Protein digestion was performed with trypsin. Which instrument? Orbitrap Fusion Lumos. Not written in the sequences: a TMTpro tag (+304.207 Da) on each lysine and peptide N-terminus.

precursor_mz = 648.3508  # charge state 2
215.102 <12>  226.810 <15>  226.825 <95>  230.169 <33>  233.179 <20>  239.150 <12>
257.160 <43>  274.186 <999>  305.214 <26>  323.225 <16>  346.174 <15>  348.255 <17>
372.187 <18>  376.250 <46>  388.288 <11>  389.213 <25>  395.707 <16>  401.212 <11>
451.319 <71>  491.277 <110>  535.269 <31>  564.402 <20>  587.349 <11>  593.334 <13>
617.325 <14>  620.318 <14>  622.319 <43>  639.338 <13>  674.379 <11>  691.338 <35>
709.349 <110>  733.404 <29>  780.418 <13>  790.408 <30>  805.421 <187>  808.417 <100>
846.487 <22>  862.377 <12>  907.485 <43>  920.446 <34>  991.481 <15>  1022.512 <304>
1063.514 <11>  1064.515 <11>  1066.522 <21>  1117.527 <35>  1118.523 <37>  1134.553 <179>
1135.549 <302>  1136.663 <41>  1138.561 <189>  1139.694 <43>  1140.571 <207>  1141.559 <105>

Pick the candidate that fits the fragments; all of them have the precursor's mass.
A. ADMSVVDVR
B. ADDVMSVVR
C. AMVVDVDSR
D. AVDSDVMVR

A - ADMSVVDVR. Matching b and y ions: 13 for A, 6 for B, 2 for C and 4 for D.

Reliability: secure, 99%
Peak identities: 215.102 [int VD], 257.160 [y2-NH3], 274.186 [y2], 305.214 [intact tag], 348.255 [a1], 372.187 [y3-NH3], 376.250 [b1], 389.213 [y3], 491.277 [b2], 587.349 [y5], 622.319 [b3], 639.338 [precursor-H2O 2+], 674.379 [y6], 691.338 [b4-H2O], 709.349 [b4], 780.418 [a5], 790.408 [b5-H2O], 805.421 [y7], 808.417 [b5], 907.485 [b6], 920.446 [y8], 1022.512 [b7]